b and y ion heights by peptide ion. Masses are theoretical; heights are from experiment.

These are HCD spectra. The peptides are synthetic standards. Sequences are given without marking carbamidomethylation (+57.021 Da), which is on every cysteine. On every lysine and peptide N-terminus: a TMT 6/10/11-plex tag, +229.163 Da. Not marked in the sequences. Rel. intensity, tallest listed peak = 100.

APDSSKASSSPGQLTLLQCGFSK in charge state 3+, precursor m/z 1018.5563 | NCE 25
301.207; 32 [b1]
376.276; 22 [y1]
463.308; 22 [y2]
513.287; 37 [b3]
601.843; 6 [b8^2]
610.376; 7 [y3]
645.359; 7 [b9^2]
667.398; 35 [y4]
688.875; 42 [b10^2]
827.428; 48 [y5]
829.941; 30 [b13^2]
839.463; 33 [y13^2]
886.483; 55 [b14^2]
937.007; 47 [b15^2]
955.487; 58 [y6]
993.549; 64 [b16^2]
1050.091; 100 [b17^2]
1068.571; 44 [y7]
1114.120; 77 [b18^2]
1181.655; 22 [y8]
1194.136; 35 [b19^2]
1271.191; 60 [y20^2]
1282.703; 41 [y9]
1296.181; 21 [b21^2]
1339.697; 22 [b22^2]
1376.742; 14 [b10]
1377.231; 37 [y22^2]
1395.787; 10 [y10]

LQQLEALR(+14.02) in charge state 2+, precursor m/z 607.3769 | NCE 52
189.135; 100 [y1]
302.219; 5 [y2]
343.254; 47 [b1]
373.256; 14 [y3]
471.313; 44 [b2]
502.298; 2 [y4]
599.371; 38 [b3]
615.382; 2 [y5]
712.456; 10 [b4]
841.498; 7 [b5]
871.500; 1 [y7]

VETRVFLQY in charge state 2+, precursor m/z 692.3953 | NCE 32
182.081; 7 [y1]
310.140; 10 [y2]
329.239; 17 [b1]
358.219; 17 [b4^2]
407.753; 4 [b5^2]
423.224; 3 [y3]
458.281; 33 [b2]
481.287; 13 [b6^2]
537.829; 28 [b7^2]
559.329; 5 [b3]
601.858; 100 [b8^2]
715.430; 5 [b4]
814.498; 3 [b5]
825.462; 4 [y6]
926.509; 60 [y7]
961.567; 8 [b6]
1055.552; 42 [y8]
1074.651; 15 [b7]
1202.709; 4 [b8]

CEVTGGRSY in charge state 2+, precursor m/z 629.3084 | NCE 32
182.081; 47 [y1]
269.113; 52 [y2]
390.201; 45 [b1]
495.255; 100 [b7^2]
519.243; 88 [b2]
538.771; 24 [b8^2]
539.257; 43 [y5]
618.312; 76 [b3]
640.305; 29 [y6]
719.360; 45 [b4]
739.373; 54 [y7]
776.381; 27 [b5]
833.402; 45 [b6]
868.416; 45 [y8]

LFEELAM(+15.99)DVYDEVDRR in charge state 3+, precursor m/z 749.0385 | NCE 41
166.114; 89 [y2^2]
175.119; 41 [y1]
223.627; 2 [y3^2]
273.161; 9 [y4^2]
331.220; 28 [y2]
337.683; 42 [y5^2]
343.254; 27 [b1]
395.196; 4 [y6^2]
476.728; 10 [y7^2]
490.323; 18 [b2]
526.262; 37 [y8^2]
545.315; 1 [y4]
583.775; 4 [y9^2]
619.365; 36 [b3]
674.358; 7 [y5]
748.408; 100 [b4]
789.385; 1 [y6]
861.492; 43 [b5]
932.529; 26 [b6]
952.448; 4 [y7]
1051.517; 3 [y8]
1194.591; 3 [b8]

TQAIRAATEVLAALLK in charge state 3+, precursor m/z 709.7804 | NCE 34
301.726; 3 [y3^2]
331.218; 9 [b1]
372.763; 1 [y5^2]
376.276; 99 [y1]
400.253; 12 [b5^2]
429.305; 2 [y6^2]
435.772; 3 [b6^2]
459.276; 3 [b2]
471.290; 5 [b7^2]
489.360; 100 [y2]
521.814; 5 [b8^2]
530.314; 2 [b3]
586.335; 63 [b9^2]
602.444; 54 [y3]
635.869; 67 [b10^2]
673.481; 52 [y4]
692.411; 98 [b11^2]
727.930; 98 [b12^2]
742.972; 2 [y12^2]
744.518; 41 [y5]
763.449; 93 [b13^2]
799.514; 2 [y13^2]
819.991; 42 [b14^2]
835.032; 2 [y14^2]
857.602; 13 [y6]
876.533; 17 [b15^2]
899.062; 5 [y15^2]
956.671; 7 [y7]
1171.663; 3 [b9]
1270.732; 2 [b10]

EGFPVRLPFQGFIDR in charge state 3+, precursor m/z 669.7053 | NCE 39
175.119; 100 [y1]
290.146; 4 [y2]
359.213; 12 [b1]
403.230; 2 [y3]
416.234; 9 [b2]
458.266; 27 [b6^2]
490.253; 5 [y8^2]
514.808; 6 [b7^2]
550.298; 2 [y4]
563.303; 35 [b3]
607.320; 6 [y5]
636.869; 5 [b9^2]
700.898; 5 [b10^2]
722.907; 4 [y12^2]
729.409; 12 [b11^2]
735.378; 4 [y6]
759.424; 5 [b5]
802.943; 7 [b12^2]
824.952; 8 [y14^2]
859.485; 2 [b13^2]
882.447; 4 [y7]
916.998; 15 [b14^2]
979.500; 14 [y8]
1092.584; 4 [y9]